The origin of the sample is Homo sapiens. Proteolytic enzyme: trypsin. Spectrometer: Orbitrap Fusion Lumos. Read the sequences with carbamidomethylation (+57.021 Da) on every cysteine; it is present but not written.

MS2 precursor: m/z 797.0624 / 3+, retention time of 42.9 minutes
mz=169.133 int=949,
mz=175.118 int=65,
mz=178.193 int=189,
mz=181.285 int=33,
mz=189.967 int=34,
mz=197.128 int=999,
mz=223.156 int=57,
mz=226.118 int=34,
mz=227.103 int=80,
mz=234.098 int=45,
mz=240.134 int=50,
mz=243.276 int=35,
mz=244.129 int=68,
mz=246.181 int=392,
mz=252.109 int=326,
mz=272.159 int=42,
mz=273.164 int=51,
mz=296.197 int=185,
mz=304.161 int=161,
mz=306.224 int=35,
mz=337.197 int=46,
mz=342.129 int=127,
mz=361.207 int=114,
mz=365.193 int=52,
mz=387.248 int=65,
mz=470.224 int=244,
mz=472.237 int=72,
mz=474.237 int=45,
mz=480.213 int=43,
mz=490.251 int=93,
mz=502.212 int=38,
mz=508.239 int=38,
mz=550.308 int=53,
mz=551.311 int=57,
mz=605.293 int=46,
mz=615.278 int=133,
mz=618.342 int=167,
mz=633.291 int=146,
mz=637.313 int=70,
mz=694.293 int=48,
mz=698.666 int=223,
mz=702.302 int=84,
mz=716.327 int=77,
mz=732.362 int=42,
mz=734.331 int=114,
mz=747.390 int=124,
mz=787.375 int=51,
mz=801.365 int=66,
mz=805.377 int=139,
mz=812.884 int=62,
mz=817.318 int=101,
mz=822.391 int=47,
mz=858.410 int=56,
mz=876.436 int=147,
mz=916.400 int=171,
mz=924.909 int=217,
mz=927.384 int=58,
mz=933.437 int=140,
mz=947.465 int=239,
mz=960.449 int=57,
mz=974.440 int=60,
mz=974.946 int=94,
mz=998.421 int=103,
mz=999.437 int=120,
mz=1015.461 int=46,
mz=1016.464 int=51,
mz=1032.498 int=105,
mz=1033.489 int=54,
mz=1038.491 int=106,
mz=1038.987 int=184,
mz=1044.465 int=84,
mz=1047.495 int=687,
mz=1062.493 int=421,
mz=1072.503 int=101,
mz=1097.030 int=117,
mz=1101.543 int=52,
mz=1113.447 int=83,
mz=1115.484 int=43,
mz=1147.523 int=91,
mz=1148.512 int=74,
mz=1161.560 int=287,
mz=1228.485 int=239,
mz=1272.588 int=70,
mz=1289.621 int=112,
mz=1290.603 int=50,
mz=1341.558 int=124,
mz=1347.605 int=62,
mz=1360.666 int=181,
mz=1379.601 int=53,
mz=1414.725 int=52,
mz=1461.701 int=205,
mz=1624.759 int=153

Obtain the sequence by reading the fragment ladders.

Neutral mass 2388.165 Da (precursor m/z 797.0624, 3+).

The y-ion series, read from the C-terminus, with a start of 19.018 (water plus a proton):
y2 246.181: +227.163 = maybe K + V; order not shown
y3 361.207: +115.026 = D
y4 490.251: +129.044 = E
y5 618.342: +128.091 = K
y6 747.390: +129.048 = E
y7 876.436: +129.046 = E
y8 947.465: +71.029 = A
y9 1062.493: +115.028 = D
y10 1161.560: +99.067 = V
y11 1289.621: +128.061 = Q
y12 1360.666: +71.045 = A
y13 1461.701: +101.035 = T
y14 1624.759: +163.058 = Y
From the final y ion to the full peptide (MH+): 764.41 = an unread stretch

Start at 1.007 (a proton) and follow the b series from the N-terminus:
b2 197.128: +196.121 = maybe P + V; order not shown
b3 296.197: +99.069 = V
b 637.313: +341.116 = an unread stretch

Given the precursor mass, the b ion at 637.313 and the y ion at 1624.759 break bonds that are 128.11 apart: K

Together the steps give (196.121 Da)V(341.116 Da)KYTAQVDAEEKED(227.163 Da), with each open stretch written as its mass.

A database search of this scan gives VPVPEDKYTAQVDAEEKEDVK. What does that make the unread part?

VP accounts for the 196.121 gap (calc. 196.121).
PED accounts for the 341.116 gap (calc. 341.122).
VK accounts for the 227.163 gap (calc. 227.163).
Total: 2388.170 Da calculated, 2388.165 Da from the precursor.

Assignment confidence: 99%
Identified fragments: a2 at 169.133, b2 at 197.128, internal PE at 227.103, internal DK at 244.129, y2 at 246.181, b3 at 296.197, internal PED at 342.129, y3 at 361.207, y6-H2O^2 at 365.193, internal PEDK at 470.224, y4-H2O at 472.237, y8^2 at 474.237, y4 at 490.251, internal EKED at 502.212, internal DKYT at 508.239, y5 at 618.342, internal PEDKY at 633.291, b6 at 637.313, y18^3 at 698.666, internal PEDKYT at 734.331, y6 at 747.390, y14^2 at 812.884, y7 at 876.436, y8 at 947.465, y18-H2O^2 at 1038.491, y18-NH3^2 at 1038.987, y18^2 at 1047.495, y9 at 1062.493, b19^2 at 1072.503, y19^2 at 1097.030, y10 at 1161.560, y11-NH3 at 1272.588, y11 at 1289.621, y12 at 1360.666, y13 at 1461.701, y14 at 1624.759